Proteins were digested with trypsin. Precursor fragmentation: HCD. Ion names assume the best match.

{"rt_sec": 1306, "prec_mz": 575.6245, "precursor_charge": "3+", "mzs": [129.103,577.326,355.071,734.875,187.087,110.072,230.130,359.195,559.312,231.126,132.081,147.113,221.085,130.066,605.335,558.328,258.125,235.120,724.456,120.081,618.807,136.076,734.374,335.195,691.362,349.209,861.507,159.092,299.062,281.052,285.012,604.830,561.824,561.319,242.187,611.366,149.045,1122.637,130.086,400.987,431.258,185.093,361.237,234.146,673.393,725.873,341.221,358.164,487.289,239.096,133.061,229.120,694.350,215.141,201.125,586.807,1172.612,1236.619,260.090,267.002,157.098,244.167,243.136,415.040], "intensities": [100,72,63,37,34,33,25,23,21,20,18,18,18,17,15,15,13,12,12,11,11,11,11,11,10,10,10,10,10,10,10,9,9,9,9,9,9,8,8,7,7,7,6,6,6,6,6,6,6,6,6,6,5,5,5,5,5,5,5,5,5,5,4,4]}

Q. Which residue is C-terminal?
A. Lysine, K.

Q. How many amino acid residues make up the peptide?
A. It has 15 residues.

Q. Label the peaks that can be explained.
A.
mz,ion
110.072,Imm-H
129.103,y1-H2O
130.086,y1-NH3
136.076,Imm-Y
147.113,y1
159.092,Imm-W
230.130,a2
244.167,y2
258.125,b2
260.090,internal SGD
341.221,y3
431.258,y7++
561.319,y9++
561.824,y9++ isotope
604.830,y10++
611.366,y5
724.456,y6
734.374,y13++
861.507,y7

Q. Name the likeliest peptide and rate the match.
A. AWSGDSPYHLNRPPK
How sure: 99%